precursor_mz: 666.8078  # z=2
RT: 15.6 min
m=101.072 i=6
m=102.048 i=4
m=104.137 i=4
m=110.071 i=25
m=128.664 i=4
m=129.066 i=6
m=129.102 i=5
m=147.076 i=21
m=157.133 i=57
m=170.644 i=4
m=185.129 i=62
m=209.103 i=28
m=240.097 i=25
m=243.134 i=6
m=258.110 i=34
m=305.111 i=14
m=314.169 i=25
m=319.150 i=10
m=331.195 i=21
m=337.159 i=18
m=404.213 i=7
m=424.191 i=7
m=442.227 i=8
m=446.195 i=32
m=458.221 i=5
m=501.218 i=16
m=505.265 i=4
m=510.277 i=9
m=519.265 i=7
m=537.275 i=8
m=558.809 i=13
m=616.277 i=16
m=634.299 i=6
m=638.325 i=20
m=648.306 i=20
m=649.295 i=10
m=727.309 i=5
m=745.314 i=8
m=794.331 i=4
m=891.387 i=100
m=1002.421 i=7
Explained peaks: 147.08 (y1 +Q); 404.21 (y3 +KE); 505.27 (y4 +T); 634.30 (y5 +E); 794.33 (y6 +C[Carbamidomethyl]); 891.39 (y7 +P); 446.20 (y7++); 185.13 (b2 +AL); 314.17 (b3 +E); 442.23 (b4 +Q); 129.07 (y1-H2O); 258.11 (y2-H2O); 1002.42 (y8-NH3); 501.22 (y8-H2O++); 157.13 (a2); 243.13 (int. LE); 616.28 (int. PC[Carbamidomethyl]ETK); 745.31 (int. PC[Carbamidomethyl]ETKE); 101.07 (imm(Q))
Sequence: ALEQPC[Carbamidomethyl]ETKEQ
Confidence: confident, 99%
Share of listed intensity explained: 61%
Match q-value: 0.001
Neutral mass: 1331.601 Da
Stretches of unproven order: A1-L2, K9-E10

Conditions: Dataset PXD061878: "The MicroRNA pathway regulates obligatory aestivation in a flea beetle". Organism: Psylliodes chrysocephalus. Protein digestion was performed with trypsin. Instrument: Q Exactive, HCD.